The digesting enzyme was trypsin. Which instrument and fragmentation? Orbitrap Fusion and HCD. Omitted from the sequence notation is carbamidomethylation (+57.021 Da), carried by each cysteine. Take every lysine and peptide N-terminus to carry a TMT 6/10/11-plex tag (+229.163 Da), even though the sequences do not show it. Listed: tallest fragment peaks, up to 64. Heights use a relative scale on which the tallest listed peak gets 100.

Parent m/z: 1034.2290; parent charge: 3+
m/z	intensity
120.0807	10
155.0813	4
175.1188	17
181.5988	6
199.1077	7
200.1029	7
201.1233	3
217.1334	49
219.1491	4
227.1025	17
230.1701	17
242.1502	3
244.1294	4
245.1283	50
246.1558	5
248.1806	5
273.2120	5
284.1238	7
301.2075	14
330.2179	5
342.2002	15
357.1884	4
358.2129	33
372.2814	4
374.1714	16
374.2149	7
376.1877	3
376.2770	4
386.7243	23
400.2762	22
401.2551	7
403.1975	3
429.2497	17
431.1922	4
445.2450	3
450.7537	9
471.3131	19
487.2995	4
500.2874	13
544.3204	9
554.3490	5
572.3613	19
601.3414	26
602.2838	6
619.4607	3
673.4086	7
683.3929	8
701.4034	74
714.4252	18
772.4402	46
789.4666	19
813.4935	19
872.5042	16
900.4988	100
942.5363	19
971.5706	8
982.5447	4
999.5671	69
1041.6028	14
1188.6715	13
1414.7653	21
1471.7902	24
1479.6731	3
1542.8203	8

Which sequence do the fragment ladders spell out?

With a charge of 3+, the precursor at m/z 1034.2290 amounts to 3099.665 Da as a neutral molecule.

The y ladder begins at 19.018 (water plus a proton) and is read from the C-terminus:
y1 175.1188: +156.1010 = R
y2 246.1558: +71.0370 = A
y? 374.2149: +128.0591 = a gap consistent with Q, or A + G
y? 487.2995: +113.0846 = L/I
y? 544.3204: +57.0209 = G
y? 601.3414: +57.0210 = G
y? 714.4252: +113.0838 = L/I
y? 813.4935: +99.0683 = V
y? 942.5363: +129.0428 = E
y? 1041.6028: +99.0665 = V
y? 1188.6715: +147.0687 = F
y? 1414.7653: +226.0938 = a gap consistent with E + P
y? 1471.7902: +57.0249 = G
y? 1542.8203: +71.0301 = A
Step from the last y ion to MH+: 1557.85 = a gap, not read here

b ions in order from the N-terminus, measured from a proton (1.007):
b1 301.2075: +300.2002 = A with the terminal +229.16
b2 400.2762: +99.0687 = V
b3 471.3131: +71.0369 = A
b4 572.3613: +101.0482 = T
b5 701.4034: +129.0421 = E
b6 772.4402: +71.0368 = A
b7 900.4988: +128.0586 = Q
b8 999.5671: +99.0683 = V

Across the two ladders, b 999.5671 to the complement of y 1542.8203: 559.29 = a gap, not read here

Sequence with mass gaps: AVATEAQV[559.29]AG[226.0938]FVEVLGGL[128.0591]AR. L = Leu or Ile.

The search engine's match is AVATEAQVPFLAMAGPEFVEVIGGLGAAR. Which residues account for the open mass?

PFLAM accounts for the 559.29 gap (calc. 559.283).
PE accounts for the 226.0938 gap (calc. 226.095).
GA accounts for the 128.0591 gap (calc. 128.059).
Peptide mass: 3099.663 Da (calculated).

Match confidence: 99%
Annotated peaks:
m/z 175.1188: y1
m/z 246.1558: y2
m/z 374.2149: y4
m/z 487.2995: y5
m/z 544.3204: y6
m/z 601.3414: y7
m/z 714.4252: y8
m/z 813.4935: y9
m/z 942.5363: y10
m/z 1041.6028: y11
m/z 1188.6715: y12
m/z 1414.7653: y14
m/z 1471.7902: y15
m/z 1542.8203: y16
m/z 301.2075: b1
m/z 400.2762: b2
m/z 471.3131: b3
m/z 572.3613: b4
m/z 701.4034: b5
m/z 772.4402: b6
m/z 900.4988: b7
m/z 999.5671: b8
m/z 357.1884: y4-NH3
m/z 554.3490: b4-H2O
m/z 683.3929: b5-H2O
m/z 982.5447: b8-NH3
m/z 273.2120: a1
m/z 372.2814: a2
m/z 673.4086: a5
m/z 872.5042: a7
m/z 971.5706: a8
m/z 155.0813: GP internal
m/z 199.1077: PE-CO internal
m/z 200.1029: AQ internal
m/z 217.1334: PF-CO internal
m/z 227.1025: PE internal
m/z 242.1502: LGA internal
m/z 245.1283: PF internal
m/z 284.1238: GPE internal
m/z 342.2002: EVI internal
m/z 358.2129: PFL internal
m/z 374.1714: PEF internal
m/z 376.1877: EFV internal
m/z 429.2497: PFLA internal
m/z 431.1922: GPEF internal
m/z 602.2838: PEFVE internal
m/z 120.0807: F immonium
m/z 230.1701: tag ion